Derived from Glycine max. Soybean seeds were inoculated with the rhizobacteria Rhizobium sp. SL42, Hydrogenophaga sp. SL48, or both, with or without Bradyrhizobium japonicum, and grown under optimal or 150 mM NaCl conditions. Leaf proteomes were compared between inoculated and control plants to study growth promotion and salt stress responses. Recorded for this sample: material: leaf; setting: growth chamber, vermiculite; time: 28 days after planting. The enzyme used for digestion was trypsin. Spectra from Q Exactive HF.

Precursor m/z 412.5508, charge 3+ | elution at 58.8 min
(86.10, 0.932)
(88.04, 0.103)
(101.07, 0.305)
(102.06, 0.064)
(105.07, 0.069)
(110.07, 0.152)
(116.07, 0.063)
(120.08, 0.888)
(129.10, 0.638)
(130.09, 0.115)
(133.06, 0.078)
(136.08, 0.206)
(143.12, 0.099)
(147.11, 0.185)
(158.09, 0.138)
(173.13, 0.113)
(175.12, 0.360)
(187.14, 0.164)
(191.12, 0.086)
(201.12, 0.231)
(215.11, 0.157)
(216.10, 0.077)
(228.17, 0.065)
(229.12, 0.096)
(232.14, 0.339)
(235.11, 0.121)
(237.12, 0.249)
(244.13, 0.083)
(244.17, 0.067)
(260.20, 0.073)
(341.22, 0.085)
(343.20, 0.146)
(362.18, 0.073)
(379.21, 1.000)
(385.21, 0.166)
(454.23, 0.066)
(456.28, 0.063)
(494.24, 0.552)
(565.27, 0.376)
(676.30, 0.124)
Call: VKDLSQADFGR
Chance of being right: 98%
Also possible: none
Monoisotopic mass: 1234.6306 Da
Mass error: -0.0 ppm
Intensity explained: 68%
Backbone bonds with an ion: 8 of 10
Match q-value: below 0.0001
Neutral mass: 1234.631 Da
Fragment ions:
175.12,y1
232.14,y2
379.21,y3
494.24,y4
565.27,y5
228.17,b2
343.20,b3
456.28,b4
158.09,y1-NH3
215.11,y2-NH3
362.18,y3-NH3
173.13,internal LS-CO
201.12,internal LS
216.10,internal SQ
229.12,internal DL
244.13,internal KD
86.10,L/I immonium
88.04,D immonium
101.07,Q immonium
120.08,F immonium